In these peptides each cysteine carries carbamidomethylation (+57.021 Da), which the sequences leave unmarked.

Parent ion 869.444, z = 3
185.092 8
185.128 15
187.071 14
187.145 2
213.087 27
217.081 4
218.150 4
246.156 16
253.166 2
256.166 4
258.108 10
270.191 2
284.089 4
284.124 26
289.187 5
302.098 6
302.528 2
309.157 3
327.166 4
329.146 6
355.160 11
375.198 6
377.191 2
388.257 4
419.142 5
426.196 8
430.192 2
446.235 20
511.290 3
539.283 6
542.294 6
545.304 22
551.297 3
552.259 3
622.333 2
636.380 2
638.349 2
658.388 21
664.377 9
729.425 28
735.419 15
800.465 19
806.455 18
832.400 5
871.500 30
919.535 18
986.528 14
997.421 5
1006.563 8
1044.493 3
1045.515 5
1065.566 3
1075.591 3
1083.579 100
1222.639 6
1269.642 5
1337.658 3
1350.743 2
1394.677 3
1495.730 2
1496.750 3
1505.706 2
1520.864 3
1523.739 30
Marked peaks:
* 185.092 = PD-CO internal
* 185.128 = b2+
* 187.071 = GE internal
* 213.087 = PD internal
* 217.081 = SE internal
* 246.156 = y2+
* 256.166 = b3+
* 258.108 = DAA internal
* 284.089 = EDG-H2O internal
* 284.124 = GEP internal
* 302.098 = EDG internal
* 329.146 = DAAA internal
* 355.160 = PDAA internal
* 375.198 = y3+
* 419.142 = SSED internal
* 426.196 = PDAAA internal
* 446.235 = y4+
* 539.283 = PDAAAL internal
* 542.294 = y11++
* 545.304 = y5+
* 636.380 = a7+
* 658.388 = y6+
* 664.377 = b7+
* 729.425 = y7+
* 735.419 = b8+
* 800.465 = y8+
* 806.455 = b9+
* 871.500 = y9+
* 919.535 = b10+
* 986.528 = y10+
* 1006.563 = b11+
* 1065.566 = y11-H2O+
* 1075.591 = b12-H2O+
* 1083.579 = y11+
* 1222.639 = b13+
* 1269.642 = y13+
* 1337.658 = b14+
* 1495.730 = a16+
* 1523.739 = b16+
Call: LAASLAHAALSSEDGEPDAAALVAEAR (very high)
Molecular formula: C110H180N32O41; Share of listed intensity explained: 88%; Backbone bonds with an ion: 19 of 26; Order not shown by the fragments: L1-A2, S4-H7, S12-E13, G15-E16, A26-R27

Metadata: Source organism: Microbacterium sp. Proteins were cut into peptides with trypsin. Run on Q Exactive HF.